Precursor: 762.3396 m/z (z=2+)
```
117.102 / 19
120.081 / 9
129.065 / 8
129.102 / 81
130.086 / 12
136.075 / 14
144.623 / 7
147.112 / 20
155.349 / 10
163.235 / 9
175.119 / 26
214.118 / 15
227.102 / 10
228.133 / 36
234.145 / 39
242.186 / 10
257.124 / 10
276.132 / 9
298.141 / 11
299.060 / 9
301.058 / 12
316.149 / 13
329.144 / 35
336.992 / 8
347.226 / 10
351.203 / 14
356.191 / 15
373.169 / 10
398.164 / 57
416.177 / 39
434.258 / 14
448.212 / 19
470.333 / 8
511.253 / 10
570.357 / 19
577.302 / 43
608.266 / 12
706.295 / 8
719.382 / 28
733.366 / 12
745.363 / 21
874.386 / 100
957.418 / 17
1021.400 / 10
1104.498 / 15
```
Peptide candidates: {"VQQFM(ox)PAEEGSER": "confident"}
PTMs: oxidation on M5; Formula: C63H98N18O24S; Theoretical neutral mass: 1522.6722 Da; Precursor mass error: -5.0 ppm; Explained intensity: 25%; Observed mass: 1522.665 Da
Peaks accounted for: 120.081 = imm F, 175.119 = y1, 228.133 = b2, 356.191 = b3, 448.212 = y4, 706.295 = y6, 874.386 = y8, 957.418 = y9-CH4SO

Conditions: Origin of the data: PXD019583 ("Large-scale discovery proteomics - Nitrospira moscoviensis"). The biological source of the sample is Nitrospira moscoviensis. Sample conditions: run type: fraction series; strain: M-1; genome: NZ_CP011801.1; material: cells; medium: NOB mineral salts medium with nitrite; setting: membrane bioreactor, steady state; extract: soluble protein fraction, high pH reversed-phase fractionated; fraction: high pH fraction 2. The sample was digested using trypsin. Spectra were acquired on Q Exactive.